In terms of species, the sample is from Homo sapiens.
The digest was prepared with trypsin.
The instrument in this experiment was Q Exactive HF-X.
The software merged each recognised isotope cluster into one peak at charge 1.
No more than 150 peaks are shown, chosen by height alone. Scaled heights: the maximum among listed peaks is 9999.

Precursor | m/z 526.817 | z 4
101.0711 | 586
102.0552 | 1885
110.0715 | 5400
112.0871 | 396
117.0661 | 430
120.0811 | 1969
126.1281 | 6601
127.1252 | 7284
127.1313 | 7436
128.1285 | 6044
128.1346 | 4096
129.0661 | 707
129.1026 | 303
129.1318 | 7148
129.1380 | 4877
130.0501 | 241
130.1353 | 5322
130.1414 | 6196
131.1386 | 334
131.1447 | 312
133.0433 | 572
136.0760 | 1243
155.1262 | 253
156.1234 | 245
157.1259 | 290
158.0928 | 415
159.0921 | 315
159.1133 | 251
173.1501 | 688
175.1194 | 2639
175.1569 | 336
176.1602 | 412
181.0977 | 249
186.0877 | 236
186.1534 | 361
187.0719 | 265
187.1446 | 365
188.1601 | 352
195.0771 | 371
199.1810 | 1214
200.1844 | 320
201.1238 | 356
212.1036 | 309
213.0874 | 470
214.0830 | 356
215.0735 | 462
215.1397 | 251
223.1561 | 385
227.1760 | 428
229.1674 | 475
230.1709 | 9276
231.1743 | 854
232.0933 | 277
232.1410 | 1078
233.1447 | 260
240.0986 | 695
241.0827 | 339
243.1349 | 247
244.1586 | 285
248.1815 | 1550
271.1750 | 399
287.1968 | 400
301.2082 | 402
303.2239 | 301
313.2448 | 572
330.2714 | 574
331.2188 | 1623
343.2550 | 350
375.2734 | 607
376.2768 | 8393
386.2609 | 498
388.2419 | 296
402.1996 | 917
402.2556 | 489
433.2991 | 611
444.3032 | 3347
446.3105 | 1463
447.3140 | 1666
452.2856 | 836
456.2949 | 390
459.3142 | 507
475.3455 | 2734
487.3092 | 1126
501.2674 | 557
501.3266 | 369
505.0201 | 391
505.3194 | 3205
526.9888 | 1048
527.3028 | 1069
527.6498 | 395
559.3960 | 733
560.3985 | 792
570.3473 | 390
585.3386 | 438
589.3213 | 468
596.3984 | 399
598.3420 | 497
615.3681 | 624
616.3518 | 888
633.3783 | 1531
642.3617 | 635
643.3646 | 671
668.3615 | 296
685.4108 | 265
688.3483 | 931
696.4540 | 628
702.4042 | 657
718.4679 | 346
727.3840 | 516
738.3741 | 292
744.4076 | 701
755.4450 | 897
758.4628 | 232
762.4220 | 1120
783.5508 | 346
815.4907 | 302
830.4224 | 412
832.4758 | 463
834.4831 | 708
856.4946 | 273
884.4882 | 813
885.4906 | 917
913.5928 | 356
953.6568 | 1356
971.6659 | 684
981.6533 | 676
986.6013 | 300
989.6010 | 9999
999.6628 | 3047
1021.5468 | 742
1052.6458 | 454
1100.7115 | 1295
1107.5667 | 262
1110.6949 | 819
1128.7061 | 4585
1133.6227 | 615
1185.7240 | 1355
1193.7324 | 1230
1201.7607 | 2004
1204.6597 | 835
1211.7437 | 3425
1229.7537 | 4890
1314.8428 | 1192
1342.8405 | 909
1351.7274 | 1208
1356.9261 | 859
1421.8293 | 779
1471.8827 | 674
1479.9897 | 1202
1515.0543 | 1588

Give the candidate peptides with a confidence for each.
[TMT6plex]-TLPTK[TMT6plex]ETIEQEK[TMT6plex] - 99%

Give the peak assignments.
101.0711 -> immonium Q | 102.0552 -> immonium E | 126.1281 -> reporter | 127.1252 -> reporter | 127.1313 -> reporter | 128.1285 -> reporter | 128.1346 -> reporter | 129.1318 -> reporter | 129.1380 -> reporter | 130.1353 -> reporter | 130.1414 -> reporter | 131.1386 -> reporter | 131.1447 -> reporter | 230.1709 -> intact tag | 231.1743 -> intact tag M+1 | 244.1586 -> y2-H2O^2 | 303.2239 -> a1 | 331.2188 -> b1 | 376.2768 -> y1 | 444.3032 -> b2 | 487.3092 -> y2-H2O | 505.3194 -> y2 | 615.3681 -> y3-H2O | 616.3518 -> y3-NH3 | 633.3783 -> y3 | 685.4108 -> int PTK[TMT6plex]E | 744.4076 -> y4-H2O | 762.4220 -> y4 | 971.6659 -> a5 | 981.6533 -> b5-H2O | 999.6628 -> b5 | 1100.7115 -> a6 | 1110.6949 -> b6-H2O | 1128.7061 -> b6 | 1201.7607 -> a7 | 1211.7437 -> b7-H2O | 1229.7537 -> b7 | 1314.8428 -> a8 | 1342.8405 -> b8 | 1471.8827 -> b9

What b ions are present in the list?
b1, b2, b5, b6, b7, b8 and b9.

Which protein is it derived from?
Thymosin beta-10 (TMSB10, P63313), residues 28 to 39.